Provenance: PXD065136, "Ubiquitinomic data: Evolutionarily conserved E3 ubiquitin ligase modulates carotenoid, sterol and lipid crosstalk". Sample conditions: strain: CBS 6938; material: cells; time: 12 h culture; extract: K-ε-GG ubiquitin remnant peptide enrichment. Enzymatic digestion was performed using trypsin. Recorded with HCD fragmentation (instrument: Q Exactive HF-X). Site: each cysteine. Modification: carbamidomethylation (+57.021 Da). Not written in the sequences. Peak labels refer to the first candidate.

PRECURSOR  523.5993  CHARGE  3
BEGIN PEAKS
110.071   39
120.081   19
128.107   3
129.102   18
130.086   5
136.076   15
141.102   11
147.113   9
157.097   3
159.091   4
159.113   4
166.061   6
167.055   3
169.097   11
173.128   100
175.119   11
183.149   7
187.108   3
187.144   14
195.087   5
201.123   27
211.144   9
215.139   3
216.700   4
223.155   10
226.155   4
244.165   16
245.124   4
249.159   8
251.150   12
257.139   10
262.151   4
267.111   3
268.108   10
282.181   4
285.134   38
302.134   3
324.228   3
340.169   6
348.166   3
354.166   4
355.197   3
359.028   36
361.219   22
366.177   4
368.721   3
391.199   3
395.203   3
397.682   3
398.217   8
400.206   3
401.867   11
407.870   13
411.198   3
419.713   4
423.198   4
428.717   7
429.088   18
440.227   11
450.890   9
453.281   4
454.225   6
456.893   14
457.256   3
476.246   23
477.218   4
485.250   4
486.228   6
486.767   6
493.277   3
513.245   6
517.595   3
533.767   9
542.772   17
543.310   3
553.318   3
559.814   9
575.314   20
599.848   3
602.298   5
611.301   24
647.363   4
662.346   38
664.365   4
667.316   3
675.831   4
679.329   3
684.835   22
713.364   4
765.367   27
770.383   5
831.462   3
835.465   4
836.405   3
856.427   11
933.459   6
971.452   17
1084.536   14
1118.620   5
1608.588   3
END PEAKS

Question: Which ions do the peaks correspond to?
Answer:
173.128,a2
110.071,imm(H)
662.346,y6
285.134,internal FH
201.123,b2
611.301,y11++
476.246,y4
684.835,y12++
361.219,y3
575.314,y5
120.081,imm(F)
542.772,y10++
971.452,y9
1084.536,y10
456.893,y12+++
407.870,y11+++
251.150,internal HL
169.097,internal SV-H2O
175.119,y1
856.427,y8
223.155,internal HL-CO
257.139,internal FH-CO
533.767,y10-H2O++
398.217,internal FHL
428.717,y8++
454.225,b8++
486.228,y9++
513.245,internal FHLD
602.298,y11-H2O++
195.087,internal GH
770.383,b7
366.177,internal HLD
419.713,y8-H2O++
713.364,b6
675.831,y12-H2O++
245.124,y2-NH3
159.113,internal SV-CO
423.198,internal HLDG
485.250,b4
262.151,y2
187.108,internal SV
517.595,p-H2O+++
400.206,y7++
457.256,a4
391.199,y7-H2O++
302.134,internal SVD

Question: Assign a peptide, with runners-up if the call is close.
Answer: TVFHLDGHSVDVSR
Est. probability: 99%
Also possible: none close